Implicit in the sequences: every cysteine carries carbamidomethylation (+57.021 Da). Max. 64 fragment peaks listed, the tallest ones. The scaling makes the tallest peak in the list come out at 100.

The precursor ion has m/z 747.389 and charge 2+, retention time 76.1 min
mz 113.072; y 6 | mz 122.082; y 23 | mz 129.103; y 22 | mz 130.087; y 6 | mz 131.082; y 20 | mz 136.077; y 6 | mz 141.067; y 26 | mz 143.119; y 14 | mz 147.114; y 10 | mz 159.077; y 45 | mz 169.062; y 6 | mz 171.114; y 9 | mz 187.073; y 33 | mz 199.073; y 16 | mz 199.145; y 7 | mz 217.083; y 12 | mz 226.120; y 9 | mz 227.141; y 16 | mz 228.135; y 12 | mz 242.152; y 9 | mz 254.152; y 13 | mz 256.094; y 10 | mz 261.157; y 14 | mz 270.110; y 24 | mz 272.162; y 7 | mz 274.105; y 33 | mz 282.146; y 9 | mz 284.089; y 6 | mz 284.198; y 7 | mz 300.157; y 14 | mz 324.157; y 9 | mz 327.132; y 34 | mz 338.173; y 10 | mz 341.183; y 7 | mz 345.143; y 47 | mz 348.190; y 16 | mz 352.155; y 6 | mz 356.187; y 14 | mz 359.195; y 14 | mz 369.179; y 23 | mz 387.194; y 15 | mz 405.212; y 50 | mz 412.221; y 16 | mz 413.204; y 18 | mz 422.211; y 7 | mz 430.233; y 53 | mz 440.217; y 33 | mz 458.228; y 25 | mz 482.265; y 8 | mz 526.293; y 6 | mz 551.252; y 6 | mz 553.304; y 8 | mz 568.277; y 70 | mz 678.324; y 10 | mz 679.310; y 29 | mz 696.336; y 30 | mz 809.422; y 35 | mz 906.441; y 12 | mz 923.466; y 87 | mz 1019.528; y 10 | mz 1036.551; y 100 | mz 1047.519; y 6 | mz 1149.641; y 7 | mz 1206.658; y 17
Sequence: ASEGIINLQYGSNK (99%)
Modifications: none
Formula: C64H104N18O23
Intensity explained: 81%
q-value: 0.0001
Observed mass: 1492.763 Da
Stretches of unproven order: A1-S2
Ion assignments:
* 147.114 = y1
* 261.157 = y2
* 348.190 = y3
* 405.212 = y4
* 568.277 = y5
* 696.336 = y6
* 809.422 = y7
* 923.466 = y8
* 1036.551 = y9
* 1149.641 = y10
* 1206.658 = y11
* 159.077 = b2
* 345.143 = b4
* 458.228 = b5
* 129.103 = y1-H2O
* 130.087 = y1-NH3
* 551.252 = y5-NH3
* 678.324 = y6-H2O
* 679.310 = y6-NH3
* 906.441 = y8-NH3
* 1019.528 = y9-NH3
* 141.067 = b2-H2O
* 270.110 = b3-H2O
* 327.132 = b4-H2O
* 440.217 = b5-H2O
* 553.304 = b6-H2O
* 131.082 = a2
* 430.233 = a5
* 143.119 = int GI-CO
* 169.062 = int EG-H2O
* 171.114 = int GI
* 187.073 = int EG
* 199.073 = int SE-H2O
* 217.083 = int SE
* 228.135 = int IN
* 242.152 = int LQ
* 256.094 = int SEG-H2O
* 274.105 = int SEG
* 282.146 = int EGI-H2O
* 284.198 = int GII
* 300.157 = int EGI
* 136.077 = imm Y

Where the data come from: The study covers Ixodes scapularis and Oryctolagus cuniculus. Sample conditions: extract: urea protein extract, trypsin digest. The protease used was trypsin. The peptides were measured on Q Exactive HF.